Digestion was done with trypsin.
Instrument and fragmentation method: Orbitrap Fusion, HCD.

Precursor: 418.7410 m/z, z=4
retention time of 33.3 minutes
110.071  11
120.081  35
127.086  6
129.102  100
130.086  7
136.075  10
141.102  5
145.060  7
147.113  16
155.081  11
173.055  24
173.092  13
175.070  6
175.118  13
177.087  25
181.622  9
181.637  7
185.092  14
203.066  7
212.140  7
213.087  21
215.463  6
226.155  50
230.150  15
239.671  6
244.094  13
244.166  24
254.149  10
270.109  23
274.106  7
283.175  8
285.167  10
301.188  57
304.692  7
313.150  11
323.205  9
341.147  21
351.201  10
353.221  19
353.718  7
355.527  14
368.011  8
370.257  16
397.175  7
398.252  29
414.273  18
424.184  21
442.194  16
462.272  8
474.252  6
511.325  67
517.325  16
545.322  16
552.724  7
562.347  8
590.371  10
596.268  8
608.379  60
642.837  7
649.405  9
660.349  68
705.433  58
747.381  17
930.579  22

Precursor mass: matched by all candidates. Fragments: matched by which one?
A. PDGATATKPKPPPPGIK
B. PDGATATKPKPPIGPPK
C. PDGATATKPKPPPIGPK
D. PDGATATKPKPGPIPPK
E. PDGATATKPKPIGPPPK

Choice C, PDGATATKPKPPPIGPK. Matched fragment ions of the b and y series: 13 for A, 13 for B, 15 for C, 12 for D and 12 for E.

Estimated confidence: high
Peak annotations: [(147.113, "y1"), (244.166, "y2"), (301.188, "y3"), (414.273, "y4"), (511.325, "y5"), (608.379, "y6"), (304.692, "y6^2+"), (705.433, "y7"), (353.221, "y7^2+"), (930.579, "y9"), (213.087, "b2"), (270.109, "b3"), (341.147, "b4"), (442.194, "b5"), (355.527, "b11^3+"), (129.102, "y1-18"), (130.086, "y1-17"), (226.155, "y2-18"), (283.175, "y3-18"), (424.184, "b5-18"), (596.268, "b7-18"), (185.092, "a2"), (313.150, "a4"), (127.086, "internal GP-28"), (145.060, "internal DG-28"), (155.081, "internal GP"), (173.055, "internal DG"), (173.092, "internal AT"), (212.140, "internal TK-18"), (230.150, "internal TK"), (244.094, "internal DGA"), (462.272, "internal PPPIG")]